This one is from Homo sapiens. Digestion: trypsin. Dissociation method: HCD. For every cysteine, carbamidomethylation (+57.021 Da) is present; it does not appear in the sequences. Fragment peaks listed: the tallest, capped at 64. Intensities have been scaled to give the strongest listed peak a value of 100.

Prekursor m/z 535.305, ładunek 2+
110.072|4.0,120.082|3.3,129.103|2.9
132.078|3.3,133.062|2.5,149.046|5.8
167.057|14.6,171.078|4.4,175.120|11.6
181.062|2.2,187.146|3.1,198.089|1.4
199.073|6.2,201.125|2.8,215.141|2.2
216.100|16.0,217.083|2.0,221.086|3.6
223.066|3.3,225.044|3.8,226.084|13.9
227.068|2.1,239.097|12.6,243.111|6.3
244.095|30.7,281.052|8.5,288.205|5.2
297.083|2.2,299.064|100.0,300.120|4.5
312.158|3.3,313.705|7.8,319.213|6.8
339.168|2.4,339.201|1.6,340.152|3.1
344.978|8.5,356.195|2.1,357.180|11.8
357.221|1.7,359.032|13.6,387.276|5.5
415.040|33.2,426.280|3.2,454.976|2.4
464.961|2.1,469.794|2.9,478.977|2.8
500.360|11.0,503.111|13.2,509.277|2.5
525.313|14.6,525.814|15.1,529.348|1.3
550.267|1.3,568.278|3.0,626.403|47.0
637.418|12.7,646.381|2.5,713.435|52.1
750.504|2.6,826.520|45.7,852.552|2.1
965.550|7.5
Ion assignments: y(1) (175.120), a(2) (216.100), b(2)-H2O (226.084), b(2)-NH3 (227.068), b(2) (244.095), y(2) (288.205), y(5)^2 (313.705), b(3)-H2O (339.168), b(3)-NH3 (340.152), b(3) (357.180), y(6)^2 (357.221), y(4) (529.348), y(5) (626.403), y(6) (713.435), y(7) (826.520)
Match: N[+0.9840]QLSPQLLR
P(correct): 55%
Other possibilities: NQ[+0.9840]LSPQLLR (prob. 45%)
Localization is not certain.
Organism: Homo sapiens
Precursor neutral mass: 1068.595 Da